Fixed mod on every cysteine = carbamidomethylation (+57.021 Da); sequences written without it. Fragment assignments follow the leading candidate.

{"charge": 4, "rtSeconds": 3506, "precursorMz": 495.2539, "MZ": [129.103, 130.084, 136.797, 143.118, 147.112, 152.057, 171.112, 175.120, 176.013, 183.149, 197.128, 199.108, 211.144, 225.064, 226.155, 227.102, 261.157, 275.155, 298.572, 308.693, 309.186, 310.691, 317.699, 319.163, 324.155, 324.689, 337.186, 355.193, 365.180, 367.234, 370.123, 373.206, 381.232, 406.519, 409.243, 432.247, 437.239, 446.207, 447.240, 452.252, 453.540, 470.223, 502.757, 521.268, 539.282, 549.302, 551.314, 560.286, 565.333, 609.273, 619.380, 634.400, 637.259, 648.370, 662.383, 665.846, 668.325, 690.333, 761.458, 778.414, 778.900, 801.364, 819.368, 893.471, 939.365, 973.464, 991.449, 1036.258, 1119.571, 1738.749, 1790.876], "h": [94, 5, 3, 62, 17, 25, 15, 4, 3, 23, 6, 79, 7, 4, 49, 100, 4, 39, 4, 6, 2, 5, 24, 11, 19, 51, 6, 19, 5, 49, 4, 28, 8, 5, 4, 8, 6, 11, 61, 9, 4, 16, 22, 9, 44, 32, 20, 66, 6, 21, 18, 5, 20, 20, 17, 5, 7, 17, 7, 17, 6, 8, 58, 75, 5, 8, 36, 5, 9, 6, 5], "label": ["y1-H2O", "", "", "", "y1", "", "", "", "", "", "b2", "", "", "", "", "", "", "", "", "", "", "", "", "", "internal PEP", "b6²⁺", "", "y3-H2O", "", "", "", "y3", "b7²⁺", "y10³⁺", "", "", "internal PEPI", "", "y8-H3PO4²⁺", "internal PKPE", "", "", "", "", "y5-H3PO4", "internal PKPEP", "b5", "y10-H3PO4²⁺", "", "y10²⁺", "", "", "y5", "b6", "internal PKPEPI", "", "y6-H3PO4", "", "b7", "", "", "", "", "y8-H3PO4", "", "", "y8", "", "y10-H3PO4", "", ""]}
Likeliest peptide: VPKPEPIPEPKEPS[Phospho]PEK, high
PTMs: phosphorylation on S14 | Elemental formula: C87H141N20O30P | Theoretical neutral mass: 1976.9860 Da | Precursor error: +0.2 ppm | Share of listed intensity explained: 47% | Protein match: Serine/arginine repetitive matrix protein 1 (SRRM1, Q8IYB3) | Location: 247-263 | Order not fixed by the main ion series: V1-P2, K3-E5, P8-E9, P10-E12, P13-S14, P15-E16

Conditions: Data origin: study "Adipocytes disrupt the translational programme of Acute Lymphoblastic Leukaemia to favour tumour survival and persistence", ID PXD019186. Taxonomy: Homo sapiens. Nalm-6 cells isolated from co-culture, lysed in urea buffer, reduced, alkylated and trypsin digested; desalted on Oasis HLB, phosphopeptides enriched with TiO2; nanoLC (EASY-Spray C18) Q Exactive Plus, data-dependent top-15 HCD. The digesting enzyme was trypsin.